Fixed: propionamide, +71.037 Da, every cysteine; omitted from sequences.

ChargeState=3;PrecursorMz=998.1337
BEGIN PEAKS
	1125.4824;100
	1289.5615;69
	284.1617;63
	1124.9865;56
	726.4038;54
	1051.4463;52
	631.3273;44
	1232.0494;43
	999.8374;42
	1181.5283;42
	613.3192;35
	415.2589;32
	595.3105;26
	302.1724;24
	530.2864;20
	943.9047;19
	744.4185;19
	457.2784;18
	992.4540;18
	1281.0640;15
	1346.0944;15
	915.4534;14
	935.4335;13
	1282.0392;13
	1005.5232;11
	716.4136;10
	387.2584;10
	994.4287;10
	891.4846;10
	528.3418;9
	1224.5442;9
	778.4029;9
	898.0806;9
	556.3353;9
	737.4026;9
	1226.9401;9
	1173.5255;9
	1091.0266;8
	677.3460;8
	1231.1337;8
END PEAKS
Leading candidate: STLIDTLFNTNFEDYESSHFCPNVK
Chance of being right: 99%
Calculated monoisotopic mass: 2991.3597 Da; Share of listed intensity explained: 82%; Bond coverage: 13 of 24; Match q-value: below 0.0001; Organism: Homo sapiens; Residues whose order the peaks leave open: S1-T2, N11-S18, P22-K25
Fragment assignments:
BEGIN PEAKS
	1125.4824;100 "y18++ M+1"
	1289.5615;69 "y21++"
	284.1617;63 "b3-H2O"
	1124.9865;56 "y18++"
	726.4038;54 "b7-H2O"
	1051.4463;52 "y17++"
	631.3273;44 "b6"
	1232.0494;43 "y20++"
	999.8374;42 "none"
	1181.5283;42 "b20++"
	613.3192;35 "b6-H2O"
	415.2589;32 "b4"
	595.3105;26 "none"
	302.1724;24 "b3"
	530.2864;20 "b5"
	943.9047;19 "y15++"
	744.4185;19 "b7"
	457.2784;18 "y4"
	992.4540;18 "precursor-NH3+++"
	1281.0640;15 "y21-NH3++"
	1346.0944;15 "y22++"
	915.4534;14 "y7"
	935.4335;13 "y23+++"
	1282.0392;13 "none"
	1005.5232;11 "b9"
	716.4136;10 "none"
	387.2584;10 "a4"
	994.4287;10 "y16++"
	891.4846;10 "b8"
	528.3418;9 "none"
	1224.5442;9 "none"
	778.4029;9 "y6"
	898.0806;9 "none"
	556.3353;9 "none"
	737.4026;9 "none"
	1226.9401;9 "none"
	1173.5255;9 "none"
	1091.0266;8 "none"
	677.3460;8 "none"
	1231.1337;8 "none"
END PEAKS

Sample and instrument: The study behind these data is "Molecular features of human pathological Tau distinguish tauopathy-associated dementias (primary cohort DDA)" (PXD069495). Species of origin: Homo sapiens. Recorded for this sample: material: cerebral cortex; clinical group: Alzheimer disease; extract: sarkosyl-insoluble fraction. Digested with trypsin. Analysis was carried out on timsTOF Pro.